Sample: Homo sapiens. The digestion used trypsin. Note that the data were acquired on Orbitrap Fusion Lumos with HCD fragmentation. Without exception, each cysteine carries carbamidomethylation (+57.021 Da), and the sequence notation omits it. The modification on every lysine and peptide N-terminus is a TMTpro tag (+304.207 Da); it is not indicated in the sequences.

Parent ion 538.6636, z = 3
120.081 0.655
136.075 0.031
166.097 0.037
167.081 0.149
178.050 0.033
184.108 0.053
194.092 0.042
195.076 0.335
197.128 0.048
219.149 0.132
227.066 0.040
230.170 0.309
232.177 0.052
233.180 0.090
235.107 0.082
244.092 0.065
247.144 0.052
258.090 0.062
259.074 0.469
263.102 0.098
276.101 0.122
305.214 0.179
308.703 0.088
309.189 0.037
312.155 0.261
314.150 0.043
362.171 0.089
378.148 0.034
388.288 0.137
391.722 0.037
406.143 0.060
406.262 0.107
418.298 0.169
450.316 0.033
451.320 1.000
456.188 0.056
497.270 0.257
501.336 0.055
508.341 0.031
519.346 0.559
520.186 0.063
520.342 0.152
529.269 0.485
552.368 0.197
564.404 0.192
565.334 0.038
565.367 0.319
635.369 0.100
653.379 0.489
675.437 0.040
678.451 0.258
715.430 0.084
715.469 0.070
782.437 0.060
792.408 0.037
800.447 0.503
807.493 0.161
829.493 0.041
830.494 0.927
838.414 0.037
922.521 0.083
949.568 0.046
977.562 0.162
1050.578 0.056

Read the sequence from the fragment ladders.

A neutral mass of 1612.969 Da follows from the precursor at m/z 538.6636 with charge 3+.

b ladder as read from the N-terminus, with a proton (1.007) as the base:
b1 418.298: +417.291 = L/I with the terminal +304.21
b2 565.367: +147.069 = F
b3 678.451: +113.084 = L/I
b4 807.493: +129.042 = E
b5 922.521: +115.028 = D
b6 1050.578: +128.057 = Q
Between the last b ion and the whole peptide (MH+ - H2O): 545.39 = a gap consistent with K(+304.21) + L/I

These singly charged ions give only part of the sequence: LFLEDQ(545.39 Da). L stands for leucine or isoleucine, which have the same mass.

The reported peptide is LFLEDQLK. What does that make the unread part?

545.39: LK(+304.21), 545.386 by calculation
Calculated mass 1612.969 Da; observed 1612.969 Da.

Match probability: 0.99
Annotated peaks:
ion	m/z
y(1)	451.320
y(2)	564.404
b(1)	418.298
b(2)	565.367
b(3)	678.451
b(4)	807.493
b(5)	922.521
b(6)	1050.578
y(3)-NH3	675.437
Imm-F	120.081
tag ion	305.214